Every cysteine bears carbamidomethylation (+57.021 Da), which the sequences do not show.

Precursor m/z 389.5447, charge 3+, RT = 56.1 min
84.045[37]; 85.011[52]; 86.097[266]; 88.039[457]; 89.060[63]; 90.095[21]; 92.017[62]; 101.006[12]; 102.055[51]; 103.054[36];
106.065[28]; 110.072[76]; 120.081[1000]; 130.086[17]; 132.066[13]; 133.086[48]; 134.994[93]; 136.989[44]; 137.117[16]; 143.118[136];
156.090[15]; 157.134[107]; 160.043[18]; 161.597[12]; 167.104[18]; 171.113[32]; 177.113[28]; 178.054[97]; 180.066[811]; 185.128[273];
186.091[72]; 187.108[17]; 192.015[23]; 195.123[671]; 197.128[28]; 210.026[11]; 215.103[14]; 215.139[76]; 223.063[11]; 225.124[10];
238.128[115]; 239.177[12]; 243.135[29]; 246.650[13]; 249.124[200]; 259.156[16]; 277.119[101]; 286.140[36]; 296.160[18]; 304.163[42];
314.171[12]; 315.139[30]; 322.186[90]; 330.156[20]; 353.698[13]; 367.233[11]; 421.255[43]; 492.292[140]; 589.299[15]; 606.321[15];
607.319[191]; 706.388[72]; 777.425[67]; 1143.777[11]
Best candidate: FELAVDAVHR[Label:13C(6)15N(4)] (99%)
Mass error: +0.3 ppm
Share of listed intensity explained: 57%
Cleavages seen: 8 of 9
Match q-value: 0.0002
From protein: Ataxin-2-like protein (ATXN2L, Q8WWM7)
Species: Homo sapiens
Fragment assignments: 84.05 = immonium E-H2O; 86.10 = immonium L/I; 88.04 = immonium D; 102.06 = immonium E; 110.07 = immonium H; 120.08 = immonium F; 143.12 = internal AV-CO; 161.60 = y2^2; 171.11 = internal AV; 185.13 = y1; 187.11 = internal VD-CO; 215.10 = internal VD; 215.14 = internal EL-CO; 225.12 = internal EL-H2O; 243.14 = internal EL; 246.65 = y4^2; 249.12 = a2; 277.12 = b2; 286.14 = internal AVD; 296.16 = internal ELA-H2O; 304.16 = y5^2; 314.17 = internal ELA; 322.19 = y2; 353.70 = y6^2; 421.26 = y3; 492.29 = y4; 607.32 = y5; 706.39 = y6; 777.43 = y7

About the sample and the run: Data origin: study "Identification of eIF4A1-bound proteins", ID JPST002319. The sample under study is from Homo sapiens. Sample conditions: strain: HEK293; material: cells; extract: streptavidin pulldown; silac mix: light naive cells vs heavy SBP-tagged eIF4A1-expressing cells. Digestion protease: trypsin. Tandem mass spectra were obtained on Q Exactive.